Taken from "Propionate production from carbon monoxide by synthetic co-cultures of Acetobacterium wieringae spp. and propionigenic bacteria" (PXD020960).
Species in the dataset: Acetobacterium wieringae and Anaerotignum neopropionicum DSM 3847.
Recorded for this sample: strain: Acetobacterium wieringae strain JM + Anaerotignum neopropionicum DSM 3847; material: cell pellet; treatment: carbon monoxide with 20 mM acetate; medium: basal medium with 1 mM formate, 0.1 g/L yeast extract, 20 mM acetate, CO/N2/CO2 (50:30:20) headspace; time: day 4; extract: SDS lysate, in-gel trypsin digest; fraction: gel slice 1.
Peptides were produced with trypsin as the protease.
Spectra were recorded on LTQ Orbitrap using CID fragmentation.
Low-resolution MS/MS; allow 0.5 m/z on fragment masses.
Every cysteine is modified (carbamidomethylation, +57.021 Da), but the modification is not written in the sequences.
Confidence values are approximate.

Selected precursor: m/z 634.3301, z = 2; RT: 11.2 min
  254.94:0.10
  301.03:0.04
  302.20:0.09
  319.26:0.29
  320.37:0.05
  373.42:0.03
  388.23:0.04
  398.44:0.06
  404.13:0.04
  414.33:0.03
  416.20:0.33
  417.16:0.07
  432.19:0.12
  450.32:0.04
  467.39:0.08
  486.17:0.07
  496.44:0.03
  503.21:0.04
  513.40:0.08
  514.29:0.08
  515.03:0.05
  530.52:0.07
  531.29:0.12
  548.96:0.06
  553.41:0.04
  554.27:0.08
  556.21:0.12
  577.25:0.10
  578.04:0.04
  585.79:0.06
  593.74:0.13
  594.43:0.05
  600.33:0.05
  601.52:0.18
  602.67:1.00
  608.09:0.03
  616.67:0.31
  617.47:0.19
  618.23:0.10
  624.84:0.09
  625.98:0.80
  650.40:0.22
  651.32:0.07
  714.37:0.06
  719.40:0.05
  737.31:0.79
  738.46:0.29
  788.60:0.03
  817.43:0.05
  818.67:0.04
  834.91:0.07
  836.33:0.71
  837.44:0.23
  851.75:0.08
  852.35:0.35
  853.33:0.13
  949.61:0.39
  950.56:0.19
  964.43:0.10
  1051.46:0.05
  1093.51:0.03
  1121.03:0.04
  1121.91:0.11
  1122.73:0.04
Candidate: NGM(+15.99)IVSPHPTAK (almost certain, 99%)
Elemental formula: C54H90N16O17S; Share of listed intensity explained: 53%; Protein: Aldehyde-alcohol dehydrogenase (adhE, A0A136WFY6); Residues: 148-159; Protein's organism: Anaerotignum neopropionicum; Measured neutral mass: 1266.646 Da; Order not shown by the fragments: P9-K12
Explained peaks: y4 (416.20), y5 (553.41), y6 (650.40), y7 (737.31), y8 (836.33), y9 (949.61), y10^2+ (548.96), y11^2+ (577.25), b4 (432.19), b5 (531.29), b8 (852.35), y7-H2O (719.40), b3-H2O (301.03), b4-H2O (414.33), b5-H2O (513.40), b5-NH3 (514.29), b6-H2O (600.33), a4 (404.13), a5 (503.21), b3-NH3 or y3-NH3 (302.20), y3 or b3 (319.26), y4 isotope (417.16), y6 isotope (651.32), y7 isotope (738.46), y8 isotope (837.44), b8 isotope (853.33), y9 isotope (950.56)